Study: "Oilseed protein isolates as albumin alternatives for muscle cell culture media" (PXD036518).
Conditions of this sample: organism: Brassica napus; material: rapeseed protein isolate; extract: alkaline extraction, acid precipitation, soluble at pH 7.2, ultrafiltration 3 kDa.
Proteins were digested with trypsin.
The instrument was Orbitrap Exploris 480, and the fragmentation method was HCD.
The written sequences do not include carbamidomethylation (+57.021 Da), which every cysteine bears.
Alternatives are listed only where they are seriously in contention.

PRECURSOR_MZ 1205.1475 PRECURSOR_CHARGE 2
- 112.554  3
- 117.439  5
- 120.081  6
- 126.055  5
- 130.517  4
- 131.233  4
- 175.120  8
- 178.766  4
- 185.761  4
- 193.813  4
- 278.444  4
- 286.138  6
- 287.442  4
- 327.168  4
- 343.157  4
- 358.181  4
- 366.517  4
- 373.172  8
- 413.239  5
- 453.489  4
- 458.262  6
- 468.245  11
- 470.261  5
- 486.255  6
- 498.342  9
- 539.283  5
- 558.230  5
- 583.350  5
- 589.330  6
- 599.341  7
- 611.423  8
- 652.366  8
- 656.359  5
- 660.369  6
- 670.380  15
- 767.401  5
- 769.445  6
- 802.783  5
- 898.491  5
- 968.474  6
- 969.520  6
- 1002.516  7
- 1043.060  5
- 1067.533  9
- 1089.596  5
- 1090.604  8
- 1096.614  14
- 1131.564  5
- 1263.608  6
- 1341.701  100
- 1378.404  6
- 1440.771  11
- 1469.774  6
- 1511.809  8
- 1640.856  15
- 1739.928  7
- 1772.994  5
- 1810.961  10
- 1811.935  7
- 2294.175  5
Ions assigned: 589.33 y5 | 660.37 y6 +A | 1002.52 y9 +NID | 1131.56 y10 +E | 1341.70 y12 +PL | 1440.77 y13 +V | 1511.81 y14 +A | 1640.86 y15 +E | 1739.93 y16 +V | 1810.96 y17 +A | 373.17 b4 | 486.26 b5 +I | 599.34 b6 +I | 670.38 b7 +A | 769.45 b8 +V | 898.49 b9 +E | 969.52 b10 +A | 468.25 b5-18 | 652.37 b7-18 | 458.26 a5 | 286.14 int(VAD) | 413.24 int(ADII) | 470.26 int(LENI)
Top candidate: SVADIIAVEAVPLENIDASQVQK
Estimated probability: 0.99
Mods: none | Formula: C105H177N27O37 | Calculated monoisotopic mass: 2408.2799 Da | Intensity explained: 57% | Backbone bonds with an ion: 12 of 22 | Neutral mass: 2408.280 Da | Termini: one end was not made by the enzyme | Stretches of unproven order: S1-D4, P12-L13, N15-D17, S19-K23